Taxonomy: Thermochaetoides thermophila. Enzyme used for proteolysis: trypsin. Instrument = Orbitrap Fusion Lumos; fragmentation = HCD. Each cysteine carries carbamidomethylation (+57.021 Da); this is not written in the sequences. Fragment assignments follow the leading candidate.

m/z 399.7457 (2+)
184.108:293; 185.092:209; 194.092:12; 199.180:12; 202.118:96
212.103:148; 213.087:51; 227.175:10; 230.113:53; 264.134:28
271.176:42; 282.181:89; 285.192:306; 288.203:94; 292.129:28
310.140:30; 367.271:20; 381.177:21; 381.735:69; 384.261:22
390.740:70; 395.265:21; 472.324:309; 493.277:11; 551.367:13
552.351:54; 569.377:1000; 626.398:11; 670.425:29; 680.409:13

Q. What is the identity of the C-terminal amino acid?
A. Arginine (R)

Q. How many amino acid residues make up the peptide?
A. It contains 7 residues.

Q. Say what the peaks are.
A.
mz,ion
288.203,y2 +IR
472.324,y4 +AL
569.377,y5 +P
285.192,y5++
670.425,y6 +T
230.113,b2 +QT
271.176,y2-NH3
384.261,y3-NH3
552.351,y5-NH3
212.103,b2-H2O
213.087,b2-NH3
310.140,b3-NH3
381.177,b4-NH3
493.277,b5-H2O
202.118,a2
390.740,p-H2O++
199.180,internal LI-CO
227.175,internal LI
282.181,internal PAL
395.265,internal PALI

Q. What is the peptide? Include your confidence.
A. QTPALIR
Confidence in the match: 95%
Could also be: -

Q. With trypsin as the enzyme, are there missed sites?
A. No, none.

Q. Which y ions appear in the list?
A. y2, y4, y5 and y6.

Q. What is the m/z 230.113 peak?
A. m/z 230.113 is b2: the first 2 residues (QT), charge 1+.

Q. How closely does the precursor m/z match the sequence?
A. The error is +1.1 ppm relative to the theoretical m/z of 399.7452.